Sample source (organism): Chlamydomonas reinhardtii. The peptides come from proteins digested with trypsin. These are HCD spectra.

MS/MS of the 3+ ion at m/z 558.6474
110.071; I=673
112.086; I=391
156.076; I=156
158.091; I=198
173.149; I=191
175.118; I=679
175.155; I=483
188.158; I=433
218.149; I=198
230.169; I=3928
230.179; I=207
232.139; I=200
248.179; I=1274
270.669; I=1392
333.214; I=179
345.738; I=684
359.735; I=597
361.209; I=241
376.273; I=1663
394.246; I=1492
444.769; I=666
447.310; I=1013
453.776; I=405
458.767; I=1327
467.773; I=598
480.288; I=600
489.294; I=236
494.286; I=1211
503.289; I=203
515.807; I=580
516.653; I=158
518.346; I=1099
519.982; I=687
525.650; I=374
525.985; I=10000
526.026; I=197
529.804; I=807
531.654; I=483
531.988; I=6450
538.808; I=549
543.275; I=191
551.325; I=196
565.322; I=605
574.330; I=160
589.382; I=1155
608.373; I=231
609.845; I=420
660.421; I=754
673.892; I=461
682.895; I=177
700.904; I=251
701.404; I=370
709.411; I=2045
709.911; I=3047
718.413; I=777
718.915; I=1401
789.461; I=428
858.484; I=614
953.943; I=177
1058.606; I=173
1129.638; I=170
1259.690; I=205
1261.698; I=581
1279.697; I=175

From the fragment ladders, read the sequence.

The precursor has m/z 558.6474 and charge 3+, which gives a neutral mass of 1672.920 Da.

Stepping through the y ions from the C-terminus, beginning from water plus a proton (19.018):
y1 376.273: +357.255 = K(+229.16)
y2 447.310: +71.037 = A
y3 518.346: +71.036 = A
y4 589.382: +71.036 = A
y5 660.421: +71.039 = A
y6 789.461: +129.040 = E
Last y ion to whole peptide (MH+): 884.47 = a stretch that the mass alone does not identify

From these steps alone: <gap 884.47>EAAAAK(+229.16).

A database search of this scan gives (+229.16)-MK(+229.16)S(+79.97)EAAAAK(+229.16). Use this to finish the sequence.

Gap 884.47 -> (+229.16)-MK(+229.16)S(+79.97) (884.460)
Its calculated mass is 1672.919 Da, and the precursor gives 1672.920.

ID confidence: confident
Peak annotations:
| m/z | ion |
|---|---|
| 230.169 | cleaved tag |
| 333.214 | a1 |
| 359.735 | b2^2 |
| 361.209 | b1 |
| 376.273 | y1 |
| 394.246 | b3-H3PO4^2 |
| 447.310 | y2 |
| 458.767 | b4-H3PO4^2 |
| 494.286 | b5-H3PO4^2 |
| 518.346 | y3 |
| 525.985 | p-H3PO4^3 |
| 529.804 | b6-H3PO4^2 |
| 543.275 | b5^2 |
| 565.322 | b7-H3PO4^2 |
| 589.382 | y4 |
| 608.373 | y8-H3PO4^2 |
| 660.421 | y5 |
| 789.461 | y6 |
| 858.484 | y7-H3PO4 |
| 1058.606 | b6-H3PO4 |
| 1129.638 | b7-H3PO4 |